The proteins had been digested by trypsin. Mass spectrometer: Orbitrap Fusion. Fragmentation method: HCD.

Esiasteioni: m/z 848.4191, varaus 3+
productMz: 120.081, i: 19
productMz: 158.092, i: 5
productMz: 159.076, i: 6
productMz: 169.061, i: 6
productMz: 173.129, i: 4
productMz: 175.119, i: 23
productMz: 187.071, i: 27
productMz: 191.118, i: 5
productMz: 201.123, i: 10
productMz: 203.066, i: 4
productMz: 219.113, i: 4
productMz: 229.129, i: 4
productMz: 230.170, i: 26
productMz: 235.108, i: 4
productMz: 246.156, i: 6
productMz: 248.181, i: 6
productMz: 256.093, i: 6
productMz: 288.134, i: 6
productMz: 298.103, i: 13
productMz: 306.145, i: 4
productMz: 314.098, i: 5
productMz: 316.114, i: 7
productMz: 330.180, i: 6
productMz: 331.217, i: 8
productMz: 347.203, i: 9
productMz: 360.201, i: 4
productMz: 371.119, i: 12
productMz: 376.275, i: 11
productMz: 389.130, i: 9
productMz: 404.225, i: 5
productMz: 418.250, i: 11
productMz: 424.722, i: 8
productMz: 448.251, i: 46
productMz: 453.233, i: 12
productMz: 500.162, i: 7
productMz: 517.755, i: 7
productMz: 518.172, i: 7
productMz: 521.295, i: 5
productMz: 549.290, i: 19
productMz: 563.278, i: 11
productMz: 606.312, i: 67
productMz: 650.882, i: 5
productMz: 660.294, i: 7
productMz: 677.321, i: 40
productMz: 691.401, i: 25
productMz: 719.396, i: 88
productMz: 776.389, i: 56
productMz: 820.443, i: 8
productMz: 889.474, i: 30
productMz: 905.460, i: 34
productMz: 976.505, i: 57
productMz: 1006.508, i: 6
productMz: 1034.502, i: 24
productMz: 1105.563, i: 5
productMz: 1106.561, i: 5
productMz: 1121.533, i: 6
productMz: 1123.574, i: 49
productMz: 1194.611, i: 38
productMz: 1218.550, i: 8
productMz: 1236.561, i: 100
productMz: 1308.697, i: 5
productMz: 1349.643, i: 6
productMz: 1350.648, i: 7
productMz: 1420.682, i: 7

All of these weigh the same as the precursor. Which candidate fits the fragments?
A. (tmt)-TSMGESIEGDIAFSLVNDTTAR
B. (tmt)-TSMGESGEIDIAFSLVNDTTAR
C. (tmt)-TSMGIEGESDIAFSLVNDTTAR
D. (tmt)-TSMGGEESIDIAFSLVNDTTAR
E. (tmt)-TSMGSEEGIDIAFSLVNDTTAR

Answer: C

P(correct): 99%
Peak identities: b10 at 1236.561 | b5 at 719.396 | b4 at 606.312 | y9 at 976.505 | y7 at 776.389 | y10 at 1123.574 | y4 at 448.251 | y6 at 677.321 | y11 at 1194.611 | b7 at 905.460 | y8 at 889.474 | EG internal at 187.071 | cleaved tag at 230.170 | a5 at 691.401 | b8 at 1034.502 | y1 at 175.119 | b3 at 549.290 | F immonium at 120.081 | EGE-H2O internal at 298.103 | b2 at 418.250 | y5 at 563.278 | SL internal at 201.123 | GESD internal at 389.130 | y3 at 347.203 | b1 at 331.217 | b10-H2O at 1218.550 | b11+i at 1350.648 | y6-NH3 at 660.294 | EGE internal at 316.114 | b12 at 1420.682 | b9 at 1121.533 | b11 at 1349.643 | AFS-H2O internal at 288.134 | y2 at 246.156 | EG-CO internal at 159.076 | a8 at 1006.508 | EG-H2O internal at 169.061 | y3-NH3 at 330.180 | AF-CO internal at 191.118 | y1-NH3 at 158.092 | y10-H2O+i at 1106.561 | y10-H2O at 1105.563 | a3 at 521.295 | FS internal at 235.108 | SL-CO internal at 173.129 | SD internal at 203.066 | AFS internal at 306.145 | AF internal at 219.113 | y2-NH3 at 229.129